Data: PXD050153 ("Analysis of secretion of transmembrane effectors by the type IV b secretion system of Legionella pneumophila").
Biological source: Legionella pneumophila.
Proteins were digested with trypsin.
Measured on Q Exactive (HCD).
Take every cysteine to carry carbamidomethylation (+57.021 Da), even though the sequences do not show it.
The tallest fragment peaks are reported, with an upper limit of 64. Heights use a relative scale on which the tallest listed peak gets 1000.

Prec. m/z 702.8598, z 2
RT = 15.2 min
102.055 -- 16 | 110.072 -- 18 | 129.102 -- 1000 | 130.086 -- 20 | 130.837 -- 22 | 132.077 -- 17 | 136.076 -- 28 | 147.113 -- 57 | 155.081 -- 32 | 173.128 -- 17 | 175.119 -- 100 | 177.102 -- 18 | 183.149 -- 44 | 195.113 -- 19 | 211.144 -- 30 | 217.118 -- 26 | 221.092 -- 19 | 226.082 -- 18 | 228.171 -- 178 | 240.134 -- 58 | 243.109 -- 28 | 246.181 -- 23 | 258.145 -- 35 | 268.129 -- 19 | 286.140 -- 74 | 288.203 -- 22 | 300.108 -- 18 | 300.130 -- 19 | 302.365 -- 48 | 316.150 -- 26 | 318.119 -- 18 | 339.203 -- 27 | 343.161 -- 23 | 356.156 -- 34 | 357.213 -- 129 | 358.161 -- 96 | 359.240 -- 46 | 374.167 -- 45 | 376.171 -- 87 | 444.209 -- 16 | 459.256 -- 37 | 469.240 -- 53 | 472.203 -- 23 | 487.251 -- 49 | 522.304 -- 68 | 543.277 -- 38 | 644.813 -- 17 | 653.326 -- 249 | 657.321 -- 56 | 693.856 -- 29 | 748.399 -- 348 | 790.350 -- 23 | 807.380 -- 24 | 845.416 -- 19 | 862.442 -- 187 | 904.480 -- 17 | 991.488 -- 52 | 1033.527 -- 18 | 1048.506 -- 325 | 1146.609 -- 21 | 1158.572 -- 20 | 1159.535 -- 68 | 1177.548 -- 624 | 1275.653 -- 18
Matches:
1. VKEGENPEYALR: secure, 99%
PTMs: none; Theoretical neutral mass: 1403.7045 Da; Precursor mass error: +0.4 ppm; Matched intensity: 56%; Bond coverage: 10 of 11; Protein match: Small ribosomal subunit protein bS21 (rpsU, Q5ZT07); Position in protein: 6-17; Taxon: Legionella pneumophila; Stretches of unproven order: P7-E8
Peak assignments: {"immonium E": 102.055, "immonium Y": 136.076, "y1+": 175.119, "b2-NH3+": 211.144, "b2+": 228.171, "internal KE-H2O": 240.134, "internal KE": 258.145, "y2+": 288.203, "b3-H2O+": 339.203, "b3+": 357.213, "y3+": 359.240, "internal KEGE": 444.209, "y4+": 522.304, "b5+": 543.277, "y11-NH3++": 644.813, "y11++": 653.326, "b6+": 657.321, "p-H2O++": 693.856, "y6+": 748.399, "y7-NH3+": 845.416, "y7+": 862.442, "y8+": 991.488, "y9+": 1048.506, "y10-H2O+": 1159.535, "y10+": 1177.548}